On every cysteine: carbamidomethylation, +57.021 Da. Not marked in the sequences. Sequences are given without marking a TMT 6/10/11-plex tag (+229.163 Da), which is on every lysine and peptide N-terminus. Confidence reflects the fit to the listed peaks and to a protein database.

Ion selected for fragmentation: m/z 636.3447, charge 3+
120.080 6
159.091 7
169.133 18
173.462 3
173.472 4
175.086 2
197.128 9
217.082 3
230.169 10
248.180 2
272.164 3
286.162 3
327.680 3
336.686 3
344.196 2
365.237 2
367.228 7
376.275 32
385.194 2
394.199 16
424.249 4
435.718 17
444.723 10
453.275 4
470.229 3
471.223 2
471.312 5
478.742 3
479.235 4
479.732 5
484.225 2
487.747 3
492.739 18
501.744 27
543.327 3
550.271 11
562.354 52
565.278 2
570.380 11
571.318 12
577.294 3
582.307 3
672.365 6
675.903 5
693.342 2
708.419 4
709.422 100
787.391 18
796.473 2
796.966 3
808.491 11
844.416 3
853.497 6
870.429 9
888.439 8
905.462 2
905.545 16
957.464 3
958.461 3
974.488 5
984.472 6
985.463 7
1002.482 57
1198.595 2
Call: HGFTDTNPVFWK
Confidence in the match: 99%
Could also be: none in contention
Cleavages seen: 11 of 11; Protein: Proteasome subunit beta (CTHT_0059780, G0SEU9); Location: 257-268; Species: Chaetomium thermophilum
Peaks accounted for: 120.08 F immonium, 159.09 W immonium, 169.13 int. PV-CO, 197.13 int. PV, 217.08 int. TD, 230.17 cleaved tag, 286.16 b3++, 327.68 b4-H2O++, 336.69 b4++, 344.20 int. PVF, 367.23 b1+, 376.28 y1+, 385.19 b5-H2O++, 394.20 b5++, 424.25 b2+, 435.72 b6-H2O++, 444.72 b6++, 453.28 y5++, 492.74 b7-H2O++, 501.74 b7++, 543.33 a3+, 550.27 b8++, 562.35 y2+, 571.32 b3+, 672.37 b4+, 709.42 y3+, 787.39 b5+, 808.49 y4+, 870.43 b6-H2O+, 888.44 b6+, 905.55 y5+, 974.49 a7+, 984.47 b7-H2O+, 985.46 b7-NH3+, 1002.48 b7+, 1198.60 b9+

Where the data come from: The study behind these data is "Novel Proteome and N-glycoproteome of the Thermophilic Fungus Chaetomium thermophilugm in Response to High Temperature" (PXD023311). The analysed material came from Thermochaetoides thermophila. Sample conditions: strain: CGMCC 3.17990; material: mycelium; medium: CCM medium; time: 3 days growth; temperature: 30, 50 and 55 °C mixed in one TMT set; fraction: 16. Digestion protease: trypsin. The measurements used Q Exactive Plus as the mass spectrometer and HCD for fragmentation.